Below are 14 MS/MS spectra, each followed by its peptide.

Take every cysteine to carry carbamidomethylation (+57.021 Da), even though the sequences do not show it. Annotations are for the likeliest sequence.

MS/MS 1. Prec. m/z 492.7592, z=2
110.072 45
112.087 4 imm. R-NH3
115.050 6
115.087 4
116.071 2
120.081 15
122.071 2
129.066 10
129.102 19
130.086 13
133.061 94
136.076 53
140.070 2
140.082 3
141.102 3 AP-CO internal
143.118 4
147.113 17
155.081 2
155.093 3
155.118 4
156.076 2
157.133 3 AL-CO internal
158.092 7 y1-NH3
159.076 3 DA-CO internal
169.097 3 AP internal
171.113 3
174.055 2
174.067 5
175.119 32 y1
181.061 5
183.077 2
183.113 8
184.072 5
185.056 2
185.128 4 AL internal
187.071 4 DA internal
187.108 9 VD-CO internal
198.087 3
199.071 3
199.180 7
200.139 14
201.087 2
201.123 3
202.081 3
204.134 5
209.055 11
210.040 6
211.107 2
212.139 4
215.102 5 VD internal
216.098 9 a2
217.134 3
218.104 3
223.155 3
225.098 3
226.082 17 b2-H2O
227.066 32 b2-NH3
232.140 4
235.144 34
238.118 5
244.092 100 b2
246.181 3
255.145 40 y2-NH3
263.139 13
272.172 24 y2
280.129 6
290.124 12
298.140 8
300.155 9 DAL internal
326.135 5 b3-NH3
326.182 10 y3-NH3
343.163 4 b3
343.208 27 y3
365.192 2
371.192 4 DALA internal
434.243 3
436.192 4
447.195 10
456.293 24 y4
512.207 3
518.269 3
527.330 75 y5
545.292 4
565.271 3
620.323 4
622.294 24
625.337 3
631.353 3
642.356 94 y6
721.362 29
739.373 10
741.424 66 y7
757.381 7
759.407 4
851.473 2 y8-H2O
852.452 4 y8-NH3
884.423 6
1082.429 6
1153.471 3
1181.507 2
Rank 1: DQVDALAPR (prob. 99%)
Formula: C41H69N13O15 | Matched intensity: 50% | Source protein: Structural maintenance of chromosomes protein (LOC118275639, A0A9R0DDT6) | Location: 490-498

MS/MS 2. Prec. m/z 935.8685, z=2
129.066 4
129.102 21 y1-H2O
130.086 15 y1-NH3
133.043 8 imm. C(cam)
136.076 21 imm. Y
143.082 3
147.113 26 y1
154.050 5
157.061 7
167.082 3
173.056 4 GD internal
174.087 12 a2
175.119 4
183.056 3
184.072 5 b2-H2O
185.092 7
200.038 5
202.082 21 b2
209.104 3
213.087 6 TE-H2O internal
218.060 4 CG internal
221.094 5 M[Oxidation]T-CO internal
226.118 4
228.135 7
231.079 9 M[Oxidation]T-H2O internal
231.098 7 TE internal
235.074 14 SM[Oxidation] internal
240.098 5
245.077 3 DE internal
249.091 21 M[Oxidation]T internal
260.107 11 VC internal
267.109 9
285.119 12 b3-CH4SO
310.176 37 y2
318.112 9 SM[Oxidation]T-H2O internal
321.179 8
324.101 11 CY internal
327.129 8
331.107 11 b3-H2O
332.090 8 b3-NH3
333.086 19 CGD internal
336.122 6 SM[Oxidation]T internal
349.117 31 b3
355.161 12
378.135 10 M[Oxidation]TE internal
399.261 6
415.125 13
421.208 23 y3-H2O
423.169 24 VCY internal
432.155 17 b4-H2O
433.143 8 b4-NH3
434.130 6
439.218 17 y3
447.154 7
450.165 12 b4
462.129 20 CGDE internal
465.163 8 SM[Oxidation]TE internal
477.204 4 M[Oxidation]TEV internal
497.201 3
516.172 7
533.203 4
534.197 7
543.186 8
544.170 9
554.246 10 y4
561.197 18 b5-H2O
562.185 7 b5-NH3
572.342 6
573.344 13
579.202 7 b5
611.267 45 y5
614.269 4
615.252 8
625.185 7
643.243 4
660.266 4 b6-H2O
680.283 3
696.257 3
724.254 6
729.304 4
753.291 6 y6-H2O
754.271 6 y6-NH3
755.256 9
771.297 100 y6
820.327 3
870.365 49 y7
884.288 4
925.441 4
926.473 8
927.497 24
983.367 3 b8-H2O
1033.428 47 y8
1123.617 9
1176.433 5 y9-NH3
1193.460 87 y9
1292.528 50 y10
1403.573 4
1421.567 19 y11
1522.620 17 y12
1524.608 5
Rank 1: NSM[Oxidation]TEVCYVCGDEYK (prob. 99%)
Formula: C76H115N19O30S3 | Matched intensity: 77%

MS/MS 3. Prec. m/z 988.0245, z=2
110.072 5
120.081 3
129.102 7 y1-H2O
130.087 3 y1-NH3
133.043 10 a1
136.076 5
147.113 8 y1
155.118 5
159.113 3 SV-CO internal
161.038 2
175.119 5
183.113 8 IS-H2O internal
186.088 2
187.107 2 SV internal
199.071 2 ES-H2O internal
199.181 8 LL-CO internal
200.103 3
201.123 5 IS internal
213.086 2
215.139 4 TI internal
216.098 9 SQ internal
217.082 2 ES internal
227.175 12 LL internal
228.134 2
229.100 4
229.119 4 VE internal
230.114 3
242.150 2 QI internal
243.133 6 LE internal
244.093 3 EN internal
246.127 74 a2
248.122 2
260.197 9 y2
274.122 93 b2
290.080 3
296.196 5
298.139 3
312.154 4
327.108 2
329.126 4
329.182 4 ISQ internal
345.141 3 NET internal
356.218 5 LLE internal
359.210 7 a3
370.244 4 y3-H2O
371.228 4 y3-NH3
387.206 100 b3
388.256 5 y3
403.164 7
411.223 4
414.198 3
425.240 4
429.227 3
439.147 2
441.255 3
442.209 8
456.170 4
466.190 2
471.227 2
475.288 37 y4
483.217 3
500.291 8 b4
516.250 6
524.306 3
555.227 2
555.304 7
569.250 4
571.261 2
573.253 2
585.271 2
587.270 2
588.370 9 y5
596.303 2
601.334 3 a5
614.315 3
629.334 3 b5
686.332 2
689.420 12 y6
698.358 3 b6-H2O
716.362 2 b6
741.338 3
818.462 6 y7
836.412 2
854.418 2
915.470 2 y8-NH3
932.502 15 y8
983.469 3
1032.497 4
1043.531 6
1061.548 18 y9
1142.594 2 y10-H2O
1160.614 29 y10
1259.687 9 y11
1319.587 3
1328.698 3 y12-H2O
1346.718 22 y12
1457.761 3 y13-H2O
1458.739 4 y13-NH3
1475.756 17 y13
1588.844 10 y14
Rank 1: CLLLESVVENETISQIK (prob. 99%)
Formula: C85H147N21O30S | Matched intensity: 79%

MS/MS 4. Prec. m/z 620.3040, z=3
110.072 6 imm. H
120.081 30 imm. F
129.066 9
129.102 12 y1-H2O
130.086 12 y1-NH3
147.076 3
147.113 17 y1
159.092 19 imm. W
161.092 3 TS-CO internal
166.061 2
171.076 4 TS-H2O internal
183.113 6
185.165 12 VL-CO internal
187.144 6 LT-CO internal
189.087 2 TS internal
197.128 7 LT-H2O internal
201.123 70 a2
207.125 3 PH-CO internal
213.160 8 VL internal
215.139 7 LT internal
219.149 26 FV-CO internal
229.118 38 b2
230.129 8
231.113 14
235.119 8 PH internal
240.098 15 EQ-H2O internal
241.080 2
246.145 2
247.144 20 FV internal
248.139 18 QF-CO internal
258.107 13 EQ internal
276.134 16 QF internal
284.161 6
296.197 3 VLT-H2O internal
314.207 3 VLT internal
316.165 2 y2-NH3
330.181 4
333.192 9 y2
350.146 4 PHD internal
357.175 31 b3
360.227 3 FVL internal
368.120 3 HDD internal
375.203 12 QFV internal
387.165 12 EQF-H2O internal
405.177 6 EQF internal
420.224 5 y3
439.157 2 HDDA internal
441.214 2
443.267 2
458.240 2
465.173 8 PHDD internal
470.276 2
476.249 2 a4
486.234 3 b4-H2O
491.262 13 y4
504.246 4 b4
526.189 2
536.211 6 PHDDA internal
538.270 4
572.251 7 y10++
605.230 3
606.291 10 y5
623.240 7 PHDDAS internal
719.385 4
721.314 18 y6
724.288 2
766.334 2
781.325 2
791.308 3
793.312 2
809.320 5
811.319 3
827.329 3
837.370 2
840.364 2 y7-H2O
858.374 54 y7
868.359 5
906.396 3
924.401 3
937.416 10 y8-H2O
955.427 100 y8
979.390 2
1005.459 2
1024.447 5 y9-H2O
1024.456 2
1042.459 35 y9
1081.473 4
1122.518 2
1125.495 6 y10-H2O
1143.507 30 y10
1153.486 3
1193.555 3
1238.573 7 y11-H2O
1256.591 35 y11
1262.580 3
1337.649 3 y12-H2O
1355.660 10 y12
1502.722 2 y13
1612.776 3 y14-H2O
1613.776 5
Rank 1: VEQFVLTSPHDDASWK (prob. 99%)
Formula: C84H123N21O27 | Matched intensity: 86%

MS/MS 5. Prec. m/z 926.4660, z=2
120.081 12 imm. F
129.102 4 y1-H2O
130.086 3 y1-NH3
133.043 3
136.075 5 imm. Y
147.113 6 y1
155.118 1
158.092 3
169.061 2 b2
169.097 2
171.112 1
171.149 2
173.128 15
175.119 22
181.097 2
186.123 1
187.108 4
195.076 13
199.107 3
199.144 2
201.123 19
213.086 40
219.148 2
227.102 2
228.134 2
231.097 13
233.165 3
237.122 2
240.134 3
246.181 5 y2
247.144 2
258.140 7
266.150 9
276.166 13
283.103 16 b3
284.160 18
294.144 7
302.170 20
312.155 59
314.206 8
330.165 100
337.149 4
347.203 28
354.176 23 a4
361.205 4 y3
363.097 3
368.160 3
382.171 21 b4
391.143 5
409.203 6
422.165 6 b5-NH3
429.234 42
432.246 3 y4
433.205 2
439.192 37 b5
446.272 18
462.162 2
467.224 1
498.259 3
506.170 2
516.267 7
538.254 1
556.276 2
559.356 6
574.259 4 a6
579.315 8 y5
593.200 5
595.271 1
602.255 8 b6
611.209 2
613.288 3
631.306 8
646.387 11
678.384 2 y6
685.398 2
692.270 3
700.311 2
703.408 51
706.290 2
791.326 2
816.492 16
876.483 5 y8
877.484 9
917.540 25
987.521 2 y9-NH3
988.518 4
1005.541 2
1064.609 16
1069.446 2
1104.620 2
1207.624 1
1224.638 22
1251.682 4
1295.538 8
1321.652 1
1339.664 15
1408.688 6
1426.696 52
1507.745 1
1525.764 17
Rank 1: [Gln->pyro-Glu]-QGNVGYFVQPTVFADVK (prob. 90%)
Formula: C87H126N20O25 | Matched intensity: 17%

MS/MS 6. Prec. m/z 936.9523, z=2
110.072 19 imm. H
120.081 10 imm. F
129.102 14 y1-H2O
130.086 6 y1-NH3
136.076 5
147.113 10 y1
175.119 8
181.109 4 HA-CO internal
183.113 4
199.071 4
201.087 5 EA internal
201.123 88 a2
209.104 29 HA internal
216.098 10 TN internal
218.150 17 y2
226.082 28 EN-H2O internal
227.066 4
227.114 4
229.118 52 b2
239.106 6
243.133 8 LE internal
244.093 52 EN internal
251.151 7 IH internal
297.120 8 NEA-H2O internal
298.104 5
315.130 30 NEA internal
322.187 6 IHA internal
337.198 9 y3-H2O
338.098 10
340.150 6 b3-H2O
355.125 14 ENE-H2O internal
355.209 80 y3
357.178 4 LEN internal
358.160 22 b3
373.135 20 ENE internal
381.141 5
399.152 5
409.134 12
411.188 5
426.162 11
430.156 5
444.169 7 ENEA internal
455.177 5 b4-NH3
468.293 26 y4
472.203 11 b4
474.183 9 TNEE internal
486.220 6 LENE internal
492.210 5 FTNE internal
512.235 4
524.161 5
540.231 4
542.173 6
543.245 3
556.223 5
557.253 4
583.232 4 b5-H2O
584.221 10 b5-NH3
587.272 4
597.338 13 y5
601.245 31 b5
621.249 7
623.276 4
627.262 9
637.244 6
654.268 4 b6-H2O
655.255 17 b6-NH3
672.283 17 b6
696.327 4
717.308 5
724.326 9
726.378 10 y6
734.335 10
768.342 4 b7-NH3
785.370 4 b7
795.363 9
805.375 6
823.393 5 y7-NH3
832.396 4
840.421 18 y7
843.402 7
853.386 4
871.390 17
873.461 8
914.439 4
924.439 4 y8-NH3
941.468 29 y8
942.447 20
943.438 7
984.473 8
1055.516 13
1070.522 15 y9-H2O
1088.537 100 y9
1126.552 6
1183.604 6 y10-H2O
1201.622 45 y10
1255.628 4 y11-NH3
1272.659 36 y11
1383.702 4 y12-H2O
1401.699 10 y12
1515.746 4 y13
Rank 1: DLENEAIFTNEEIHAK (prob. 99%)
Formula: C81H125N21O30 | Matched intensity: 78%

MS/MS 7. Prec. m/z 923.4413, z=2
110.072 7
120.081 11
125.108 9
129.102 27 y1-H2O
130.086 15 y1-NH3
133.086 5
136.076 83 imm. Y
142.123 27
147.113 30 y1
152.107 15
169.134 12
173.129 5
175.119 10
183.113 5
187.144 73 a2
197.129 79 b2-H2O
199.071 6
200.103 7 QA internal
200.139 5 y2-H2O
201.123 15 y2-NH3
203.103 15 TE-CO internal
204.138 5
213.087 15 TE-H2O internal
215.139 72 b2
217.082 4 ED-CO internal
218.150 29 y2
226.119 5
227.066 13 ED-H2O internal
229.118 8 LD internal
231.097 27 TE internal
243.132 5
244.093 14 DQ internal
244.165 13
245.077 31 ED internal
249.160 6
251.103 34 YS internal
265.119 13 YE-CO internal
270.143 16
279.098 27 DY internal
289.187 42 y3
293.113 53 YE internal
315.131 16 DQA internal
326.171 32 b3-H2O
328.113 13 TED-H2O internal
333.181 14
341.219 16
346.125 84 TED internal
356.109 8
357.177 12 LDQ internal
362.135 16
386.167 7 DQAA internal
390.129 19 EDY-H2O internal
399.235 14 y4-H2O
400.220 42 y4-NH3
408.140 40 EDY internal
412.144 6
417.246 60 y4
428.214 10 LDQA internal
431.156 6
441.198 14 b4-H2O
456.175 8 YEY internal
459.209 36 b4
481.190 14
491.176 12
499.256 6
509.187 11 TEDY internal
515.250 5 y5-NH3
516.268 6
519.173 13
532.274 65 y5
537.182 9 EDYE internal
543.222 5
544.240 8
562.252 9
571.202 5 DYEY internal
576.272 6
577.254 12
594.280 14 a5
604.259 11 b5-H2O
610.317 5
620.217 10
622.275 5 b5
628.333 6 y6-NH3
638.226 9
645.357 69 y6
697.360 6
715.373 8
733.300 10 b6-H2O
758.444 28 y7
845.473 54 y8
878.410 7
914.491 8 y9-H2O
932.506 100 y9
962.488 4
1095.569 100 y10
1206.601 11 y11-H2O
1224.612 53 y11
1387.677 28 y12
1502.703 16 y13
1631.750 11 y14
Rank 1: LTEDYEYSSILDQAAK (prob. 99%)
Formula: C81H124N18O31 | Matched intensity: 83%

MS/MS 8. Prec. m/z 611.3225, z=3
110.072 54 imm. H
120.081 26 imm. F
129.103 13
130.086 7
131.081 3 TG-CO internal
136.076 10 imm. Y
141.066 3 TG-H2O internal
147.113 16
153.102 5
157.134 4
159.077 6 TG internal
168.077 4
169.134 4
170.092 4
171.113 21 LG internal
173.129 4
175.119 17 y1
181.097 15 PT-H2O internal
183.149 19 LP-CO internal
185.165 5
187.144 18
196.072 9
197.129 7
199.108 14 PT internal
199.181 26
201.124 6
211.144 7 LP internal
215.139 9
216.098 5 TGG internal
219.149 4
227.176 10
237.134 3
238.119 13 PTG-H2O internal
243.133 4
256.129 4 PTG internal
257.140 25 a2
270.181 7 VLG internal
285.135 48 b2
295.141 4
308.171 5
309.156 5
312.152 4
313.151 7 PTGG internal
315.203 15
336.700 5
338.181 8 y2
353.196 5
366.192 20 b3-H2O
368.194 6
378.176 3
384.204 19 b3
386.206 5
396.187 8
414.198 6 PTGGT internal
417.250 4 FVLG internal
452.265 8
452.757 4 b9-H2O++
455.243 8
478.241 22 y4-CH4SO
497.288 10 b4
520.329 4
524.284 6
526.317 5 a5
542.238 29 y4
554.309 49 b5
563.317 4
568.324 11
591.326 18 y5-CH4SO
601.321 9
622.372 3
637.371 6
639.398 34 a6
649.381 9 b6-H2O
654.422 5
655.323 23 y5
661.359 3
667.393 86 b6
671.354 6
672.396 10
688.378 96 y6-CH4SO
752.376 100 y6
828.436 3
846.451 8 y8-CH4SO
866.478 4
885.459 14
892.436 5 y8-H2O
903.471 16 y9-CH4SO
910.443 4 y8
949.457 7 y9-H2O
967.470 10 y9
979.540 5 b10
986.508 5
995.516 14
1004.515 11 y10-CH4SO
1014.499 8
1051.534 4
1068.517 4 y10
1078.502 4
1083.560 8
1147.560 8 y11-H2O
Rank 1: HFVLGLPTGGTPLGM[Oxidation]YR (prob. 99%)
Formula: C84H130N22O22S | Matched intensity: 71%

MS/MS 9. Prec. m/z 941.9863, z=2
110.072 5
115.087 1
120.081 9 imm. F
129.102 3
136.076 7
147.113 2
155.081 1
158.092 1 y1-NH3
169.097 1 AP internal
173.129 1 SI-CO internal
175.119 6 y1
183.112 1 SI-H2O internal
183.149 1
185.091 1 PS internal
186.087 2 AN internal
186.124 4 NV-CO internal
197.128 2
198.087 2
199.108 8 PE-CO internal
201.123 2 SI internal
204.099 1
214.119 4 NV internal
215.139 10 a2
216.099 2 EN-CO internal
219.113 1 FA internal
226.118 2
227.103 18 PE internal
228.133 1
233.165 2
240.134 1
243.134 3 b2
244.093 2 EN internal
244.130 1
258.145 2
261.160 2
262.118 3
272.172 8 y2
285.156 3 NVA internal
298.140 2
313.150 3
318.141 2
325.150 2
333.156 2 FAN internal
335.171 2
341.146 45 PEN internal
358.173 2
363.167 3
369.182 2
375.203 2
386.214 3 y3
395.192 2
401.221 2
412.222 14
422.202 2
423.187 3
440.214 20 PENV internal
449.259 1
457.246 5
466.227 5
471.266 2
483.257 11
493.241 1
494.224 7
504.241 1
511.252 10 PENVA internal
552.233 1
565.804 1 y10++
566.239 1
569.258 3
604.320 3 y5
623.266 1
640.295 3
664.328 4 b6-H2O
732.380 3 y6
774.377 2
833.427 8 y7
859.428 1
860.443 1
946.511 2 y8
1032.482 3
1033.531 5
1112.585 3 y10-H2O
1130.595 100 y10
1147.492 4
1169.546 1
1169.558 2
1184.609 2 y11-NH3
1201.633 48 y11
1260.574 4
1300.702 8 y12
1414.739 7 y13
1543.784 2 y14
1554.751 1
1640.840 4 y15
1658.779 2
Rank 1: EIPENVAPSITQFANPR (prob. 99%)
Formula: C83H131N23O27 | Matched intensity: 71% | Source protein: SFRICE_011761 (SFRICE_011761, A0A2H1V8Y4) | Location: 575-591

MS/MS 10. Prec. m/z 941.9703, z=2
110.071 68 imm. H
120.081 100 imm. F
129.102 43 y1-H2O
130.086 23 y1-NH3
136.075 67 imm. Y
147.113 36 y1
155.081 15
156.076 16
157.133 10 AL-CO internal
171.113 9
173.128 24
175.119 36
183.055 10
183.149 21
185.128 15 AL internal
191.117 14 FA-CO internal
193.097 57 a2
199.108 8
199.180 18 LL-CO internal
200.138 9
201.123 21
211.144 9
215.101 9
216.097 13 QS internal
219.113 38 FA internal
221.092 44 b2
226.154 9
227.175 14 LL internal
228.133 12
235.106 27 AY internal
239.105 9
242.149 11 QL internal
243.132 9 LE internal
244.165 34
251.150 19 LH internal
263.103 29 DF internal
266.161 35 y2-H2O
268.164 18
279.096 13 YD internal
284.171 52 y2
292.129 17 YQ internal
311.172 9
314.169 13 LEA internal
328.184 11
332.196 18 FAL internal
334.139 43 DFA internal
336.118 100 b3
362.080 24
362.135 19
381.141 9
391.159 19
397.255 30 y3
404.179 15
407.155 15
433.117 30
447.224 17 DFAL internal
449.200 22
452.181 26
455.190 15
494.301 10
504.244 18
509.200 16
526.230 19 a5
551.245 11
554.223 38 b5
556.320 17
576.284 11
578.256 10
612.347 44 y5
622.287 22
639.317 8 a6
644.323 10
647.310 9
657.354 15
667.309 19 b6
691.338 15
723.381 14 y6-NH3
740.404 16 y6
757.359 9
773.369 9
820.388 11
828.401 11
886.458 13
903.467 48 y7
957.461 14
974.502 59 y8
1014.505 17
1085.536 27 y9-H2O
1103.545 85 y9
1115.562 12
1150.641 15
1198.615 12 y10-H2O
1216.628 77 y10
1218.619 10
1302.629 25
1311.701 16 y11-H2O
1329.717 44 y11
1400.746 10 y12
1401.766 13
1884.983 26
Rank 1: GYDFALLEAYQSQLHK (prob. 99%)
Formula: C87H127N21O26 | Matched intensity: 65%

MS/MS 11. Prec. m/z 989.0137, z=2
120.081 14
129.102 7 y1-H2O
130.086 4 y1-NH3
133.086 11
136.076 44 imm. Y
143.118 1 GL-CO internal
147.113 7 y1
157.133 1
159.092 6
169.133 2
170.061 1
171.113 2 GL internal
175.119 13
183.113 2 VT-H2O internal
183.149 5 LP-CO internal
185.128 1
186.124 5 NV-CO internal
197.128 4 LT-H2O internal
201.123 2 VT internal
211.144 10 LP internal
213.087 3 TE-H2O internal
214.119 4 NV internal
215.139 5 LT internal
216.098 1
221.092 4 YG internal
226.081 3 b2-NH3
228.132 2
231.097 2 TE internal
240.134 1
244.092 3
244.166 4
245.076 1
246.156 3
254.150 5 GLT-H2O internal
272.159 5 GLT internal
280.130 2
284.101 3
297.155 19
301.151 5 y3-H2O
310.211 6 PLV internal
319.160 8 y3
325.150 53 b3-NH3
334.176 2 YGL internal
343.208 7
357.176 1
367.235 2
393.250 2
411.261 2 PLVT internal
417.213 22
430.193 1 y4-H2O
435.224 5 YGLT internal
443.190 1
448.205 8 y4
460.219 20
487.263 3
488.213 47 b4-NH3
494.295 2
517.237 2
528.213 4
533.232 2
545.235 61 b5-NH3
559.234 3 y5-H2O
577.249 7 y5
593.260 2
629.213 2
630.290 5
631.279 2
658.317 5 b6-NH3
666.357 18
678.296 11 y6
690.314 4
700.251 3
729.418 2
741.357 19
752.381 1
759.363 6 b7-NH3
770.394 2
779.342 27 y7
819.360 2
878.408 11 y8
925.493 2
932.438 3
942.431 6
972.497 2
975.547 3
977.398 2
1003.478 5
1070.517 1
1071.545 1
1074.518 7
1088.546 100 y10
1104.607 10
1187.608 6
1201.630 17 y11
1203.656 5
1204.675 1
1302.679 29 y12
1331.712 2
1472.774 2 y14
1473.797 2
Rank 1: QNVYGLTLPLVTTEEGDK (prob. 99%)
Formula: C87H141N21O31 | Matched intensity: 66%

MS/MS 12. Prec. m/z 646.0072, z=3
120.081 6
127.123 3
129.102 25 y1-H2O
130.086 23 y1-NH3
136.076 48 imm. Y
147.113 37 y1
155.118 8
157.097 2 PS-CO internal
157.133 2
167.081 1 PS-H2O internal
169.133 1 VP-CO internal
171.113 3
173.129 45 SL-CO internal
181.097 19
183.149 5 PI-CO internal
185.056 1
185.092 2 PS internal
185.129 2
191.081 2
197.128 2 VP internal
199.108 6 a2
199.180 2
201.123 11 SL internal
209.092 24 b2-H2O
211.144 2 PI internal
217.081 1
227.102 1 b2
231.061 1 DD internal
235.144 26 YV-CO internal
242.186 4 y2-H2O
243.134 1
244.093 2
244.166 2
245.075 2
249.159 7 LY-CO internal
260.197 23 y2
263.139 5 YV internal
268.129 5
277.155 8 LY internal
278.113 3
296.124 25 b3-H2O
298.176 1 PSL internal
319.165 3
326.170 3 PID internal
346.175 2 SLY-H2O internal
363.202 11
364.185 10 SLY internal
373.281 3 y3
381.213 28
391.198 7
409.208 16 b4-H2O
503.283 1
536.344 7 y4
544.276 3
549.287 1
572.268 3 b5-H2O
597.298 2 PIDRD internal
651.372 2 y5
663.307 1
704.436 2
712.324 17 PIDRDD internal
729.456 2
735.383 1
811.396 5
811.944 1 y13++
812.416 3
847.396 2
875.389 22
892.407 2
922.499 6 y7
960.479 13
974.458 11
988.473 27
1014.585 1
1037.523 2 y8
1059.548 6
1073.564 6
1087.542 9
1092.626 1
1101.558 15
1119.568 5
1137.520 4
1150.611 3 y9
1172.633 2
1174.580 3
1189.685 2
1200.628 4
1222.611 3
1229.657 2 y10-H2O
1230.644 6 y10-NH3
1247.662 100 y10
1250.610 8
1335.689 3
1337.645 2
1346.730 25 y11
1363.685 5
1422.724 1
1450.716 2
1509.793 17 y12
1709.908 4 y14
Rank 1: EPSLYVPIDRDDYLLK (prob. 99%)
Formula: C89H138N20O28 | Matched intensity: 66%

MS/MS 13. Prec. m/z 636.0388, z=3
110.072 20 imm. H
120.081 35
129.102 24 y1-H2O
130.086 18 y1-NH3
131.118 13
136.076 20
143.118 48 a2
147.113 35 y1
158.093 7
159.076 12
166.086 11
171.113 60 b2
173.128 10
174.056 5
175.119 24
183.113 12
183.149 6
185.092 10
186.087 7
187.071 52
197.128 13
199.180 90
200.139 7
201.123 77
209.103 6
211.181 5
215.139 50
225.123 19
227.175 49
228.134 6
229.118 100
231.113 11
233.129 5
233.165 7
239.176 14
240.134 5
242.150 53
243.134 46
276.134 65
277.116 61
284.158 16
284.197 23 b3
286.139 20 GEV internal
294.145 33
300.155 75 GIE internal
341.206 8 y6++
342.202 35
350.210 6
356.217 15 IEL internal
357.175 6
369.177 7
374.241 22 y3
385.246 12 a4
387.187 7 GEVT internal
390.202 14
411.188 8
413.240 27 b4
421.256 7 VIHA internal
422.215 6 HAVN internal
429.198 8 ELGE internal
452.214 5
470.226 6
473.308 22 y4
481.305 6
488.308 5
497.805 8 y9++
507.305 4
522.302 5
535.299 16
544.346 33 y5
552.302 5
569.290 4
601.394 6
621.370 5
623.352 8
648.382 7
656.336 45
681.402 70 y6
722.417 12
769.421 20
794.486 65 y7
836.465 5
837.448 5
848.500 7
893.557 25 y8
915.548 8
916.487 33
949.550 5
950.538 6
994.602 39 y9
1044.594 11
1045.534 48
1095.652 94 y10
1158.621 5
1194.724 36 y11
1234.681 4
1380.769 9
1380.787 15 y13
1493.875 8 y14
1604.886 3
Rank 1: LGIELGEVTTVIHAVNLK (prob. 99%)
Formula: C86H148N22O26 | Matched intensity: 39%

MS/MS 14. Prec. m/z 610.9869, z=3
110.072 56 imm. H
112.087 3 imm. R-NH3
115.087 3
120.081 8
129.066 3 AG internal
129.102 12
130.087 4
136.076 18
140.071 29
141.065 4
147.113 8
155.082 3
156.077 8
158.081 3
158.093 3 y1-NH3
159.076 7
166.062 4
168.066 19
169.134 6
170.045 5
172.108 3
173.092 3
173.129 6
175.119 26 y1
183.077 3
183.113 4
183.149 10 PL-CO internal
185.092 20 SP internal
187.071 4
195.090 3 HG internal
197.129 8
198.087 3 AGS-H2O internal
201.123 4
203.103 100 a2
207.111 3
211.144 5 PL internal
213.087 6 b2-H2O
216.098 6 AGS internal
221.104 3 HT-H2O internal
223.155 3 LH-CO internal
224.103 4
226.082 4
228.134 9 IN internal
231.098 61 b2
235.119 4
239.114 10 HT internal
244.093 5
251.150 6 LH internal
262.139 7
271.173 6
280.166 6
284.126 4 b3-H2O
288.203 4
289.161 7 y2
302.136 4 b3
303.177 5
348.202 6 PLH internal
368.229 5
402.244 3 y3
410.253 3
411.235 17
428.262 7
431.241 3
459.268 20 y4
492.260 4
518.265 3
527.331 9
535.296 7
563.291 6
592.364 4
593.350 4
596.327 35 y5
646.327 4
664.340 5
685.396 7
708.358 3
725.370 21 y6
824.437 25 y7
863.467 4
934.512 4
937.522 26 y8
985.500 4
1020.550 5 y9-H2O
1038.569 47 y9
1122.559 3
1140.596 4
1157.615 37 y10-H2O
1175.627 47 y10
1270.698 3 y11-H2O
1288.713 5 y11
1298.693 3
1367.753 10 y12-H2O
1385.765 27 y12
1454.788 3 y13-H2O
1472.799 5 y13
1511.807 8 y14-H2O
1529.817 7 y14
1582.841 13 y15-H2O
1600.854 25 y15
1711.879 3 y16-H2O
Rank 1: TEAGSPLHTLVEHGINR (prob. 99%)
Formula: C78H127N25O26 | Matched intensity: 69% | Source protein: Small ribosomal subunit protein mS29 (LOC118281813, A0A9R0DKL5) | Location: 192-208

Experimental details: Organisms in this study: Spodoptera frugiperda and Trichoplusia ni. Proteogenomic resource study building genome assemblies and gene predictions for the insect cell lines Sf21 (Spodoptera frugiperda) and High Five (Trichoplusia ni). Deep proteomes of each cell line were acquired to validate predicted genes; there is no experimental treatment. The digesting enzyme was trypsin. Note that fragments of known charge are reported as if singly charged.